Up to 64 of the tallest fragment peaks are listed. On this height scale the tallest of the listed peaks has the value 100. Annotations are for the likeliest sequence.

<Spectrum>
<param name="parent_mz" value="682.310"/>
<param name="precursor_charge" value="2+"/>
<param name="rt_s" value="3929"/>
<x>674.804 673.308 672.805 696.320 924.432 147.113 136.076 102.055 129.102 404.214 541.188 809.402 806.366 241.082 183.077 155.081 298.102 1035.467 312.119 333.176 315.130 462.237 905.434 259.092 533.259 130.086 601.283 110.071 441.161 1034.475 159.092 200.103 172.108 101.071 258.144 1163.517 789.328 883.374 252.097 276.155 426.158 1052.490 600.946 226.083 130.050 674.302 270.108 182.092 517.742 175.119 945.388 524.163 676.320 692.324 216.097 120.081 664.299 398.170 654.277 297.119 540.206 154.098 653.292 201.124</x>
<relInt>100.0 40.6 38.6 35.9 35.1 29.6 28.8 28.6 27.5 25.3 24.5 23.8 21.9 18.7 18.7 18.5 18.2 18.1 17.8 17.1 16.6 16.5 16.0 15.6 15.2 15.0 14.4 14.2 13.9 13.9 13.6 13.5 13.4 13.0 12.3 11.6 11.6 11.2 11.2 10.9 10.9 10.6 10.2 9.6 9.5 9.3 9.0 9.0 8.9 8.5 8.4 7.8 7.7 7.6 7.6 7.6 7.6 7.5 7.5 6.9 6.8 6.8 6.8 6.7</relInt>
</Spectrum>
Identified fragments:
  101.071 a1
  102.055 Imm-E
  129.102 y1-H2O
  130.086 y1-NH3
  147.113 y1
  159.092 Imm-W
  172.108 a2
  182.092 b2-H2O
  183.077 b2-NH3
  200.103 b2
  258.144 y2-H2O
  276.155 y2
  312.119 b3-NH3
  441.161 b4-NH3
  462.237 y3
  517.742 y8++
  653.292 b6-H2O
  654.277 b6-NH3
  672.805 p-H2O++
  673.308 p-H2O++ 13C
  692.324 y5
  806.366 y6
  883.374 b8-H2O
  905.434 y7
  1034.475 y8
  1163.517 y9
Likeliest peptide: QAEEVNTEWEK selected as M+1 0.90
Modified residues: none
Chemical formula: C58H87N15O23
Share of listed intensity explained: 41%
Taxon: Homo sapiens
Residues whose order the peaks leave open: Q1-A2, T7-E8

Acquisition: Species: Homo sapiens. The digestion used trypsin. Which fragmentation method? HCD.